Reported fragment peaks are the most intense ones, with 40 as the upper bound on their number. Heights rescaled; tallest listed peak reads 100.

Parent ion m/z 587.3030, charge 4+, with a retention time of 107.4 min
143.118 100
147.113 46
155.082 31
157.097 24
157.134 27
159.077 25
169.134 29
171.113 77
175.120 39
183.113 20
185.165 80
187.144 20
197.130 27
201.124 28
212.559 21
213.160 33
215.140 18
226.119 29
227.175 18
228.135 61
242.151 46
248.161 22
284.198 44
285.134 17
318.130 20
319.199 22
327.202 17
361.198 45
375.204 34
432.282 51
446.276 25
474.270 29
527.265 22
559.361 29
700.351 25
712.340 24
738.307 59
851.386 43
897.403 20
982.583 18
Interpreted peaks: y1+ = 147.113, y2+ = 248.161, y3+ = 319.199, y4+ = 432.282, b2+ = 171.113, b3+ = 228.135, b18+++ = 700.351, a2+ = 143.118, int(AGL) = 242.151, int(GLL) = 284.198, int(VLN) = 327.202
Call: VAGLLVLNYSHDYNHW[Dioxidation]LATK [long shot, 30%]
Measured neutral mass: 2345.183 Da

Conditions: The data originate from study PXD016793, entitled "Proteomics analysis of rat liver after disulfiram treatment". Sample source (organism): Rattus norvegicus. Recorded for this sample: strain: Sprague-Dawley; material: liver; treatment: disulfiram; dose: 100 mg/kg body weight; medium: standard diet; time: 12 weeks. Enzyme: trypsin. The mass spectrometer used was Q Exactive, with HCD as the fragmentation method.